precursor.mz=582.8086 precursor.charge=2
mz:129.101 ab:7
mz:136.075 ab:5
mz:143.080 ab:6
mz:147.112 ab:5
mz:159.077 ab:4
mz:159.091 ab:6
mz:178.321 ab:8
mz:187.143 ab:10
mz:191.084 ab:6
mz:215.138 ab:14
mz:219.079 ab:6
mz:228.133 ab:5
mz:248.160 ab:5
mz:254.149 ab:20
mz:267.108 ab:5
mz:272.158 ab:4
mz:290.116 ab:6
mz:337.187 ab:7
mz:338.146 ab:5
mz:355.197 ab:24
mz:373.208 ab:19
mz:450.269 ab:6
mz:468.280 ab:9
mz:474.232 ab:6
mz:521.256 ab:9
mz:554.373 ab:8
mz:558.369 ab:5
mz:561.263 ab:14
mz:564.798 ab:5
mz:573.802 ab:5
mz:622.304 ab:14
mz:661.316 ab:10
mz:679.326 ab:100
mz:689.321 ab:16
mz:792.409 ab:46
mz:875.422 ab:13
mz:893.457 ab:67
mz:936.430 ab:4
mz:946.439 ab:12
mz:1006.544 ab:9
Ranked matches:
1) ASITLGTGSETK	very high, 99%
PTMs: none
Elemental formula: C48H85N13O20
Calculated monoisotopic mass: 1163.6034 Da
Intensity explained: 72%
Bond coverage: 8 of 11
Order taken from the database: A1-S2, G8-E10
Peaks accounted for:
- 147.11: y1
- 248.16: y2
- 521.26: y5
- 622.30: y6
- 679.33: y7
- 792.41: y8
- 893.46: y9
- 1006.54: y10
- 159.08: b2
- 272.16: b3
- 373.21: b4
- 129.10: y1-H2O
- 661.32: y7-H2O
- 254.15: b3-H2O
- 355.20: b4-H2O
- 468.28: b5-H2O
- 573.80: precursor-H2O++
- 187.14: IT-CO internal
- 215.14: IT internal

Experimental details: The study's record names Yarrowia lipolytica and Rhodotorula toruloides. Proteins were cut into peptides with trypsin. Ions fragmented via HCD.